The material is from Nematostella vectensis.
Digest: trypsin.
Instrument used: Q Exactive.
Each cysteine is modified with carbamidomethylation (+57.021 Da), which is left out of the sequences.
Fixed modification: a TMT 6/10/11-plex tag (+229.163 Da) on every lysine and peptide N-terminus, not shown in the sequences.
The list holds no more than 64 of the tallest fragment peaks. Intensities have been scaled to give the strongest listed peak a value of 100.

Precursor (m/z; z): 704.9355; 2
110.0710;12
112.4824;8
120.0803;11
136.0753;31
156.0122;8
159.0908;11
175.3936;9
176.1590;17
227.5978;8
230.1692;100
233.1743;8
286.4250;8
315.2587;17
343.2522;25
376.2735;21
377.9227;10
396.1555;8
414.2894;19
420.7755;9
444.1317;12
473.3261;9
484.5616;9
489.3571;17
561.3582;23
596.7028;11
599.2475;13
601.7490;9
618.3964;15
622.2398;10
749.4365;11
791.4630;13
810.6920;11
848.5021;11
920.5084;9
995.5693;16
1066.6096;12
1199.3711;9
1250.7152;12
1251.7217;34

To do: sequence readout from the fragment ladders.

The precursor ion (m/z 704.9355, charge 2+) has a neutral mass of 1407.856 Da.

Take water plus a proton (19.018) as the start and read the y series from the C-terminus:
y1 376.2735: +357.2557 = K(+229.16)
y2 489.3571: +113.0836 = L/I
y3 618.3964: +129.0393 = E
y4 749.4365: +131.0401 = M
y5 848.5021: +99.0656 = V
y6 995.5693: +147.0672 = F
y7 1066.6096: +71.0403 = A
From the last y ion to the intact peptide (MH+): 342.25 = L/I with the terminal +229.16

The b series is read from the N-terminus and starts from a proton (1.007):
b1 343.2522: +342.2449 = L/I with the terminal +229.16
b2 414.2894: +71.0372 = A
b3 561.3582: +147.0688 = F
b5 791.4630: +230.1048 = a gap consistent with E + T, or M + V
b6 920.5084: +129.0454 = E
Step from the last b ion to MH+ less water: 470.34 = a gap consistent with K(+229.16) + L/I

The matched sequence, LAFVMELK, has a theoretical mass of 1407.857 Da. The masses do not tell L from I, so that choice is not read from the ladders.

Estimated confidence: very strong, 99%
Annotation: 376.2735 is y1, 489.3571 is y2, 618.3964 is y3, 749.4365 is y4, 848.5021 is y5, 995.5693 is y6, 1066.6096 is y7, 343.2522 is b1, 414.2894 is b2, 561.3582 is b3, 791.4630 is b5, 920.5084 is b6, 315.2587 is a1, 120.0803 is immonium F, 230.1692 is tag ion